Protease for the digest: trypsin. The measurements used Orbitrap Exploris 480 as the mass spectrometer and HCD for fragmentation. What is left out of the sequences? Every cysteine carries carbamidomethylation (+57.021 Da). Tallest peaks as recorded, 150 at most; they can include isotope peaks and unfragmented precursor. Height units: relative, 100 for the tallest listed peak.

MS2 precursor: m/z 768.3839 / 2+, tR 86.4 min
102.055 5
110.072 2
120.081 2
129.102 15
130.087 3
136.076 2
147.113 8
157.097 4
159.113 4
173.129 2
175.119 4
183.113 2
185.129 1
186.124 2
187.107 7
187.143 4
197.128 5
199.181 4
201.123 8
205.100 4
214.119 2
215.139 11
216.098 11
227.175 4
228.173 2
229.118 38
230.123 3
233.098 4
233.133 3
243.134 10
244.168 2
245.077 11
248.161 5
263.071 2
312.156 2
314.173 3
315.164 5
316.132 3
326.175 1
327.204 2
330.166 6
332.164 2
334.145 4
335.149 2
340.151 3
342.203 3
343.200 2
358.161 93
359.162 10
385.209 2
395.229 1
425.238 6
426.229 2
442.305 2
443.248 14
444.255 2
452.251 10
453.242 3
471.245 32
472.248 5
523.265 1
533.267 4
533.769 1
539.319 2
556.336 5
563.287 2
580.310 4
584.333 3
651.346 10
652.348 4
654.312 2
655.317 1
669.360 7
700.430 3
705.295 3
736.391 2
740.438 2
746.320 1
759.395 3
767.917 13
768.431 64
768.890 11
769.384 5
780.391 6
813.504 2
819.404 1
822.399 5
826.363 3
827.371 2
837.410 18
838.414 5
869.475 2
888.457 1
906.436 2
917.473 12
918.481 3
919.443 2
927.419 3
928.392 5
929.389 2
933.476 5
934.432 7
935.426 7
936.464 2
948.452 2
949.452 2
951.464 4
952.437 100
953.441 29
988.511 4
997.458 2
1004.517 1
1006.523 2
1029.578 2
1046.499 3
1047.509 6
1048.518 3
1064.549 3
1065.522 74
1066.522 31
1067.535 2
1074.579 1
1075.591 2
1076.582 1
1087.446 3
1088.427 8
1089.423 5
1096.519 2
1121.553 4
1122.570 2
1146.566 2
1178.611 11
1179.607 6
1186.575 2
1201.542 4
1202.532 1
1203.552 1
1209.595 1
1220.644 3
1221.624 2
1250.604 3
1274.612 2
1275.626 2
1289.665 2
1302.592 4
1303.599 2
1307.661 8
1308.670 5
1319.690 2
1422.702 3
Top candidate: LDEILN[+0.9840]GEAQGFTK - 0.99
PTMs: deamidation on N6
Molecular formula: C67H106N16O25
Calculated monoisotopic mass: 1534.7515 Da
Error: +1.1 ppm
Bonds covered: 12 of 13
Measured neutral mass: 1534.753 Da
Residues whose order the peaks leave open: L1-D2
Fragment matches: 102.055 imm. E, 120.081 imm. F, 129.102 y1-H2O, 130.087 y1-NH3, 147.113 y1, 199.181 internal-IL-CO, 201.123 a2, 215.139 internal-EI-CO, 227.175 internal-IL, 229.118 b2, 230.123 b2 13C, 243.134 internal-EI, 245.077 internal-DE, 248.161 y2, 330.166 a3, 340.151 b3-H2O, 342.203 internal-ILN[+0.9840], 358.161 b3, 359.162 b3 13C, 395.229 y3, 443.248 a4, 444.255 a4 13C, 452.251 y4, 471.245 b4, 472.248 b4 13C, 533.267 y10^2, 533.769 y10^2 13C, 556.336 a5, 563.287 y5-NH3, 580.310 y5, 584.333 b5, 651.346 y6, 652.348 y6 13C, 780.391 y7, 819.404 y8-H2O, 837.410 y8, 838.414 y8 13C, 934.432 y9-H2O, 952.437 y9, 953.441 y9 13C, 1047.509 y10-H2O, 1048.518 y10-H2O 13C, 1065.522 y10, 1066.522 y10 13C, 1178.611 y11, 1179.607 y11 13C, 1307.661 y12, 1308.670 y12 13C